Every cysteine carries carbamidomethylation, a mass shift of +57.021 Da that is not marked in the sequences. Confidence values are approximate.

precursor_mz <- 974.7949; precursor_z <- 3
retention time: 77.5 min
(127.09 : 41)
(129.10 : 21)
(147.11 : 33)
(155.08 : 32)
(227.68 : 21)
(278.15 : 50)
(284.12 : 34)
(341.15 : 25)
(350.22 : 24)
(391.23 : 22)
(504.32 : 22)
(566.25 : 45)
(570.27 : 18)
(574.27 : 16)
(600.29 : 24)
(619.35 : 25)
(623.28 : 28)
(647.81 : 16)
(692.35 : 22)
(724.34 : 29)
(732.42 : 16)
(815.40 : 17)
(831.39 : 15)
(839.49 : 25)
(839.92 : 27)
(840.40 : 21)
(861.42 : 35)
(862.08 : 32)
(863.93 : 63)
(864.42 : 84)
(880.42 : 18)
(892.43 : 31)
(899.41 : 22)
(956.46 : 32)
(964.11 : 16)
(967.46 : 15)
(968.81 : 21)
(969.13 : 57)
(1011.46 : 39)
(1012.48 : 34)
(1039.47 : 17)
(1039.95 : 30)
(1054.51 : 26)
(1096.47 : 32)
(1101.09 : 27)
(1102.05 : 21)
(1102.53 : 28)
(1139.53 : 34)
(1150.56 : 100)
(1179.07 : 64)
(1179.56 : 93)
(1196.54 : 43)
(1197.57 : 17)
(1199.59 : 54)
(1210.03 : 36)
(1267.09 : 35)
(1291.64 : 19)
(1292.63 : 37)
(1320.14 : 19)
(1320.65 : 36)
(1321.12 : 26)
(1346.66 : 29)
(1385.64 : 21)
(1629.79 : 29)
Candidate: GPEGPQGPPGHQGPPGPDECEILDIIMK [99%]
Modified residues: only the fixed ones | Molecular formula: C126H196N34O42S2 | Calculated monoisotopic mass: 2921.3688 Da | Bonds covered: 17 of 27 | Taxon: Homo sapiens | Order not fixed by the main ion series: G1-P2, P5-Q6, P9-H11, P15-G16, P17-I22
Peaks accounted for: 147.11 y1 +K, 278.15 y2 +M, 391.23 y3 +I, 504.32 y4 +I, 619.35 y5 +D, 732.42 y6 +L, 1629.79 y14, 815.40 y14++, 863.93 y15++ +P, 892.43 y16++ +G, 956.46 y17++ +Q, 1102.05 y20++ +PGH, 1150.56 y21++ +P, 1179.07 y22++ +G, 1291.64 y24++ +PQ, 1320.14 y25++ +G, 880.42 y25+++, 155.08 b2 +GP, 284.12 b3 +E, 341.15 b4 +G, 566.25 b6 +PQ, 623.28 b7 +G, 1011.46 b11, 1139.53 b12 +Q, 570.27 b12++, 1196.54 b13 +G, 724.34 b16++ +PPG, 1210.03 b24++, 129.10 y1-H2O, 127.09 a2, 969.13 prec-NH3+++, 864.42 y15++ M+1, 1320.65 y25++ M+1

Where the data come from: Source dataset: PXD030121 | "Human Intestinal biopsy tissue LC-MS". Origin (species): Homo sapiens. Recorded for this sample: material: colon biopsy tissue; clinical group: severe ulcerative colitis; treatment: none (no infliximab history). Proteolysis was carried out with trypsin. The instrument in this experiment was Orbitrap Exploris 480; ions were fragmented by HCD.